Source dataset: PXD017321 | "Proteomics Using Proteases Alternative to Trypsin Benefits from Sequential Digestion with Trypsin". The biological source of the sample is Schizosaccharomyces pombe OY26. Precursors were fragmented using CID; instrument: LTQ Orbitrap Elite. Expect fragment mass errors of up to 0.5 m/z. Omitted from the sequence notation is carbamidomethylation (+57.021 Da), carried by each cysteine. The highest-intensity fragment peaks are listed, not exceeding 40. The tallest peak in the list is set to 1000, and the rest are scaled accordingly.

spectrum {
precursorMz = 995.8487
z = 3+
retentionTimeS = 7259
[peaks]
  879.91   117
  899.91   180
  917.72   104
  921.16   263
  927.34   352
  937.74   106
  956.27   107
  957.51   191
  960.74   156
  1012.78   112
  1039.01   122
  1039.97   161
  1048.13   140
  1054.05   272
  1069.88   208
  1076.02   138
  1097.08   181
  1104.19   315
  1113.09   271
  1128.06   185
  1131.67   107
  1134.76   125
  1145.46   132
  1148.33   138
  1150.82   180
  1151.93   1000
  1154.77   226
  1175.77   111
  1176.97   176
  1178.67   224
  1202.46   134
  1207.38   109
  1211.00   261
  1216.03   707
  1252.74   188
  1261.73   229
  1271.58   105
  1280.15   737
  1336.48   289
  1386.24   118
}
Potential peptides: {"DVVIKEYLNLSEGYRN[+0.9840]VISNITKEMG": "45%", "DVVIKEYLNLSEGYRNVISN[+0.9840]ITKEMG": "30%", "DVVIKEYLN[+0.9840]LSEGYRNVISNITKEMG": "15%"}
Same sequence; the site is what is uncertain.
Protein: Squalene synthase (erg9, P36596) | Residues: 123-148 | Taxon: Schizosaccharomyces pombe | Observed mass: 2984.524 Da
Peaks accounted for (best match): y16²⁺ 899.91, b24³⁺ 927.34, b18²⁺ 1054.05, y20²⁺ 1151.93, b20²⁺ 1154.77, y21²⁺ 1216.03, b22²⁺ 1261.73, y22²⁺ 1280.15, y24²⁺ 1386.24